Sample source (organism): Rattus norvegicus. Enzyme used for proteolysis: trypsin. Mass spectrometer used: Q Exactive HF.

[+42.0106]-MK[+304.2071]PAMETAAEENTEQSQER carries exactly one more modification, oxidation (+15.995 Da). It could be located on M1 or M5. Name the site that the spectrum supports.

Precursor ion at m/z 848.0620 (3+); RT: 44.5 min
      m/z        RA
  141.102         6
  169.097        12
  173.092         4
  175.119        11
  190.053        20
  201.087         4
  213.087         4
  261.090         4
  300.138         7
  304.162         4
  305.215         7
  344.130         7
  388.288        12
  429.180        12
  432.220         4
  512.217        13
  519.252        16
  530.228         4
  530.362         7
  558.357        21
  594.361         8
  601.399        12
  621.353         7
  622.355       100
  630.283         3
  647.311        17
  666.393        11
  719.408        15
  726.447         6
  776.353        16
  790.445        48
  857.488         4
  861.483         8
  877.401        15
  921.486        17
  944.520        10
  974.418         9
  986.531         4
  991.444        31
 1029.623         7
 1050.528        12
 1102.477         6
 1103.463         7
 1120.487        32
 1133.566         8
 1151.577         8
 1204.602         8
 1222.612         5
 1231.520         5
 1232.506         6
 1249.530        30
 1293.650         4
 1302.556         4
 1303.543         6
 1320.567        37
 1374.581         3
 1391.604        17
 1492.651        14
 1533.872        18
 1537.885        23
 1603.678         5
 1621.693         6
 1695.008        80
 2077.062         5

Position of the modification: M1. Written out: [+42.0106]-M[+15.9949]K[+304.2071]PAMETAAEENTEQSQER. Checked against b1+ at 190.053, b2+ at 622.355 and b4+ at 790.445: M1 fits, no fit for M5.

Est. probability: 99%
Fragment annotation: 141.102 = int PA-CO, 169.097 = int PA, 173.092 = int TA, 175.119 = y1+, 190.053 = b1+, 201.087 = int AE, 261.090 = int ME, 300.138 = int PAM, 304.162 = y2+, 305.215 = intact tag, 429.180 = int PAME, 432.220 = y3+, 519.252 = y4+, 530.228 = int PAMET, 530.362 = int K[+304.2071]P, 558.357 = b2-CH4SO+, 594.361 = a2+, 601.399 = int K[+304.2071]PA, 622.355 = b2+, 630.283 = y5-NH3+, 647.311 = y5+, 719.408 = b3+, 726.447 = b4-CH4SO+, 776.353 = y6+, 790.445 = b4+, 857.488 = b5-CH4SO+, 877.401 = y7+, 921.486 = b5+, 974.418 = y8-NH3+, 986.531 = b6-CH4SO+, 991.444 = y8+, 1050.528 = b6+, 1102.477 = y9-H2O+, 1103.463 = y9-NH3+, 1120.487 = y9+, 1133.566 = b7-H2O+, 1151.577 = b7+, 1204.602 = b8-H2O+, 1222.612 = b8+, 1231.520 = y10-H2O+, 1232.506 = y10-NH3+, 1249.530 = y10+, 1293.650 = b9+, 1302.556 = y11-H2O+, 1303.543 = y11-NH3+, 1320.567 = y11+, 1374.581 = y12-NH3+, 1391.604 = y12+, 1492.651 = y13+, 1603.678 = y14-H2O+, 1621.693 = y14+